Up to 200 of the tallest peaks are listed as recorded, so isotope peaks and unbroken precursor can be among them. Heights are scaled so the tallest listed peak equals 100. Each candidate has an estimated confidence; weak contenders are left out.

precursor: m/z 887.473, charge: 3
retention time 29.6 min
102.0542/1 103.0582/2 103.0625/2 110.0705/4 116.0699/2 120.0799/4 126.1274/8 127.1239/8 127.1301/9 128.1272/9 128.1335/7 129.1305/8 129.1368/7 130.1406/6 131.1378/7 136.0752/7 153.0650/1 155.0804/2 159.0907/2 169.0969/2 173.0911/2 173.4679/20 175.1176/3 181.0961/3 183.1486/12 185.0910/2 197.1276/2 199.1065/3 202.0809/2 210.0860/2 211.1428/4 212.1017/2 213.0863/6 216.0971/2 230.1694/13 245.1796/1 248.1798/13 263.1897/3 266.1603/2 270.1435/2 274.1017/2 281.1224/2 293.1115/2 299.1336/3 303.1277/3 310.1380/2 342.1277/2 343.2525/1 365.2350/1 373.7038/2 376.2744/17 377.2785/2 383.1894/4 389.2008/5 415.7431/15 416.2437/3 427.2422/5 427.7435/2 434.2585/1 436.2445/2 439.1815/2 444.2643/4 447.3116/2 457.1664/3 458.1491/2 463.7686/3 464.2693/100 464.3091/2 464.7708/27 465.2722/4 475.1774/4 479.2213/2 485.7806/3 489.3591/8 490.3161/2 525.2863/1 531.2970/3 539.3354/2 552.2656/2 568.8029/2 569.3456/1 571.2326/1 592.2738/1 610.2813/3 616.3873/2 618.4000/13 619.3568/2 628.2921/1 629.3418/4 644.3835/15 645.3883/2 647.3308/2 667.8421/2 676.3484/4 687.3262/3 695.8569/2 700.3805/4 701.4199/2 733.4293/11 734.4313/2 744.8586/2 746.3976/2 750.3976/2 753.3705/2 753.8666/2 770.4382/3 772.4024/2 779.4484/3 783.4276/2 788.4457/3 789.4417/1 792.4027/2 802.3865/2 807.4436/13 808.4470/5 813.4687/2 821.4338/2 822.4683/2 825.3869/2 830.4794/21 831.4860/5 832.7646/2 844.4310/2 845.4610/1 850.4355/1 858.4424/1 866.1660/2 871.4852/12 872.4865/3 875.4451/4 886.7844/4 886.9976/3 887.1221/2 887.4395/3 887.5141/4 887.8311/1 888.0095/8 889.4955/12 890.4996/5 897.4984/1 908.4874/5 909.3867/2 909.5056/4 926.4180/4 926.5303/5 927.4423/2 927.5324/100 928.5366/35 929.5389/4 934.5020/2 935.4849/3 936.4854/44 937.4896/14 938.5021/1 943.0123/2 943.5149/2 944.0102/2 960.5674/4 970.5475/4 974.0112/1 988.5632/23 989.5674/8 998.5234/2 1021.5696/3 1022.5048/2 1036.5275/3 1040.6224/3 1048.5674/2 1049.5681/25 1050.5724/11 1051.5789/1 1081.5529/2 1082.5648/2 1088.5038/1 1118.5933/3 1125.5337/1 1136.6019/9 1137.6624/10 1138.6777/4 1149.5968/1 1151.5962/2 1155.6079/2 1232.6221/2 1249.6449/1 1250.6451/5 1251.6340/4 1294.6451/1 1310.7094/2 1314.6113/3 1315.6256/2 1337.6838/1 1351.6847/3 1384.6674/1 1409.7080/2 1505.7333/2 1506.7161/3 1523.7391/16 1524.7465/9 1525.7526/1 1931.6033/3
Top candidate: (tmt)-VDSLYEISNTGDPIPPDELK(tmt) - very high, 99%
PTMs: a TMT 6/10/11-plex tag on the N-terminus and a TMT 6/10/11-plex tag on K20
Calculated mass: 2659.3998 Da
Intensity explained: 66%
Protein's organism: Chaetomium thermophilum
Precursor neutral mass: 2659.397 Da
Residues the ladder does not order: V1-D2, G11-D12
Annotation: immonium E at 102.0542, reporter ion at 126.1274, reporter ion at 127.1239, reporter ion at 127.1301, reporter ion at 128.1272, reporter ion at 128.1335, reporter ion at 129.1305, reporter ion at 129.1368, reporter ion at 130.1406, reporter ion at 131.1378, immonium Y at 136.0752, internal PI-CO at 183.1486, internal DP-CO at 185.0910, internal SN at 202.0809, internal PI at 211.1428, internal DP at 213.0863, internal NT at 216.0971, tag ion at 230.1694, y2^2+ at 245.1796, internal TGD at 274.1017, internal YE at 293.1115, internal SNT at 303.1277, internal PPD at 310.1380, internal PDE at 342.1277, y1 at 376.2744, y1 iso1 at 377.2785, internal GDPI at 383.1894, y5^2+ at 415.7431, y5^2+ iso1 at 416.2437, internal PPDE at 439.1815, b2 at 444.2643, y6^2+ at 464.2693, y6^2+ iso1 at 464.7708, y6^2+ iso2 at 465.2722, y2 at 489.3591, b3 at 531.2970, internal PPDEL at 552.2656, a4 at 616.3873, y3 at 618.4000, b4 at 644.3835, b4 iso1 at 645.3883, y4 at 733.4293, y4 iso1 at 734.4313, a5 at 779.4484, b5 at 807.4436, b5 iso1 at 808.4470, y5 at 830.4794, y5 iso1 at 831.4860, a6 at 908.4874, y6 at 927.5324, y6 iso1 at 928.5366, y6 iso2 at 929.5389, b6 at 936.4854, b6 iso1 at 937.4896, a7 at 1021.5696, y7 at 1040.6224, b7 at 1049.5681, b7 iso1 at 1050.5724, b7 iso2 at 1051.5789, b8-H2O at 1118.5933, b8 at 1136.6019, y8 at 1137.6624, b9-H2O at 1232.6221, b9 at 1250.6451, b10 at 1351.6847, b12-H2O at 1505.7333, b12-NH3 at 1506.7161, b12 at 1523.7391, b12 iso1 at 1524.7465, b12 iso2 at 1525.7526

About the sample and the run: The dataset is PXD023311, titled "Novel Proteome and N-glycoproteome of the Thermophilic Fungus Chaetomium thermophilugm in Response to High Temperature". Taxon: Thermochaetoides thermophila. Conditions of this sample: strain: CGMCC 3.17990; material: mycelium; medium: CCM medium; time: 3 days growth; temperature: 30, 50 and 55 °C mixed in one TMT set; fraction: 8. enzyme=trypsin. The measurements used Q Exactive Plus as the mass spectrometer and HCD for fragmentation.